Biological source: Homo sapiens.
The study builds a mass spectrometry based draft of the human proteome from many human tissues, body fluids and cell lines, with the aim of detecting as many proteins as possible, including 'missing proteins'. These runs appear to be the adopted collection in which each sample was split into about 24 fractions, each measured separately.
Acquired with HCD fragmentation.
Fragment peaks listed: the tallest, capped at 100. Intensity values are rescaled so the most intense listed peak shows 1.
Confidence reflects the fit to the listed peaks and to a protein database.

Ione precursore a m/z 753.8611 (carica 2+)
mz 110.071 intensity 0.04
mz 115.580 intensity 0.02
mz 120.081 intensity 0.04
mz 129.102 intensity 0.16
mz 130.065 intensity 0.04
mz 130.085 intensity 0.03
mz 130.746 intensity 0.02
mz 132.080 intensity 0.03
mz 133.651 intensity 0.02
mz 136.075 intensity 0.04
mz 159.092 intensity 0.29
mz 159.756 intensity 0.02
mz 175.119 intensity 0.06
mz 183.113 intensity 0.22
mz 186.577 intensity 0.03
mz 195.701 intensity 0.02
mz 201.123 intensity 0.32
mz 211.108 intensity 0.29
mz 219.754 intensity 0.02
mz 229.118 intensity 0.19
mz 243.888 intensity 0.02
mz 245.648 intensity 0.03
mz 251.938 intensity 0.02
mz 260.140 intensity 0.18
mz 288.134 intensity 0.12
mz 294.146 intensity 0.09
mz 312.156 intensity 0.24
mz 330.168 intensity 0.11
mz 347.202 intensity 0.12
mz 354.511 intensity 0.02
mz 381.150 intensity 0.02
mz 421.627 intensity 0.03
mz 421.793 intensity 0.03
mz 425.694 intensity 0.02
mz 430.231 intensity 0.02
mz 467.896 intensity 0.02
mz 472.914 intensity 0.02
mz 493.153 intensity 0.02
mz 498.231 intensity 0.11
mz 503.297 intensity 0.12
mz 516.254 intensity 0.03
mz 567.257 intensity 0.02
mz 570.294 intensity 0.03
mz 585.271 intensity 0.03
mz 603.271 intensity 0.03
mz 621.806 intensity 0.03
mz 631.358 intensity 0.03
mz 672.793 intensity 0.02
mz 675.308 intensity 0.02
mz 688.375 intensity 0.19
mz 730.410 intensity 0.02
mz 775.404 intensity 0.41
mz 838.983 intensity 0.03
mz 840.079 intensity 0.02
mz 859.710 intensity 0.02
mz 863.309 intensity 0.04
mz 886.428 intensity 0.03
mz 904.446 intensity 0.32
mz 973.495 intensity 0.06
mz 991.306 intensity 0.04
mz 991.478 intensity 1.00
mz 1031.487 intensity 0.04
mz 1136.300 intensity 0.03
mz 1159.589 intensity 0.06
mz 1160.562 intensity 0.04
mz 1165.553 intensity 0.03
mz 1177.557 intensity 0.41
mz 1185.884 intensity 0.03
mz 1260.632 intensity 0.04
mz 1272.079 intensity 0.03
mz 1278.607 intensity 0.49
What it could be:
1. (ac)-SVTWSESGQGVTAR | 99%
Mods: acetylation on the N-terminus | Formula: C63H99N19O24 | Monoisotopic mass: 1505.7110 Da | Matched intensity: 74% | Cleavages seen: 10 of 13 | Protein's organism: Homo sapiens | Stretches of unproven order: S1-V2, G10-V11, T12-A13
Peak assignments:
y10	991.48
y12	1278.61
y11	1177.56
y8	775.40
y9	904.45
a2	201.12
b2-H2O	211.11
Imm-W	159.09
b3-H2O	312.16
b2	229.12
y7	688.38
internal TW-CO	260.14
y5	503.30
y3	347.20
internal TW	288.13
b4-H2O	498.23
b3	330.17
y1	175.12
y6	631.36
b5-H2O	585.27
y9-H2O	886.43
b5	603.27